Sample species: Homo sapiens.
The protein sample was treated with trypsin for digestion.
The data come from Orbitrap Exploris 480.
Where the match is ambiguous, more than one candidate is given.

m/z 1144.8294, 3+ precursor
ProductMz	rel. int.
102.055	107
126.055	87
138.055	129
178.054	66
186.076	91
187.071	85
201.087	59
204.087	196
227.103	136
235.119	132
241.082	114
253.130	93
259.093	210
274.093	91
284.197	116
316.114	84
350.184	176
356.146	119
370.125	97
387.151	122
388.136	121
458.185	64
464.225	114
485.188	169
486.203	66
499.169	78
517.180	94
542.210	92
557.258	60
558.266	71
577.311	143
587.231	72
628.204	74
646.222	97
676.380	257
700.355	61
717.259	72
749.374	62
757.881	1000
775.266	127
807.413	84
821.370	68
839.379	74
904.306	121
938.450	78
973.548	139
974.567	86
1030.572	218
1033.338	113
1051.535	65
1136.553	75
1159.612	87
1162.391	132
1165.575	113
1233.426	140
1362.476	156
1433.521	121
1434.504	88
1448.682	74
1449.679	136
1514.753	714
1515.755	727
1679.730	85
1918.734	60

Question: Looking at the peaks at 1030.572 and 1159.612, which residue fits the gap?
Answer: It works out to 129.040, which fits glutamate (E) (residue mass 129.043).

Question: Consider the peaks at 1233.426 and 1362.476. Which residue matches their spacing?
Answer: Difference 129.050, in line with glutamate (E) (residue mass 129.043).

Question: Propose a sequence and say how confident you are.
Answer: EEEEEEEEEAEAGEEAVPEEEGPTVVLNPHP (confidence 0.99)

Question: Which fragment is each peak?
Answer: 253.130 [y(2)], 350.184 [y(3)], 464.225 [y(4)], 577.311 [y(5)], 676.380 [y(6)], 973.548 [y(9)], 1030.572 [y(10)], 1159.612 [y(11)], 1514.753 [y(14)], 757.881 [y(14)++], 807.413 [y(15)++], 259.093 [b(2)], 388.136 [b(3)], 517.180 [b(4)], 646.222 [b(5)], 775.266 [b(6)], 904.306 [b(7)], 1162.391 [b(9)], 1233.426 [b(10)], 1362.476 [b(11)], 1433.521 [b(12)], 1918.734 [b(17)], 235.119 [y(2)-H2O], 700.355 [y(13)-H2O++], 749.374 [y(14)-NH3++], 241.082 [b(2)-H2O], 370.125 [b(3)-H2O], 499.169 [b(4)-H2O], 102.055 [a(1)], 187.071 [int GE], 201.087 [int EA], 227.103 [int PE], 316.114 [int GEE], 356.146 [int PEE], 387.151 [int EAGE], 485.188 [int PEEE], 542.210 [int PEEEG], 1515.755 [y(14) 13C]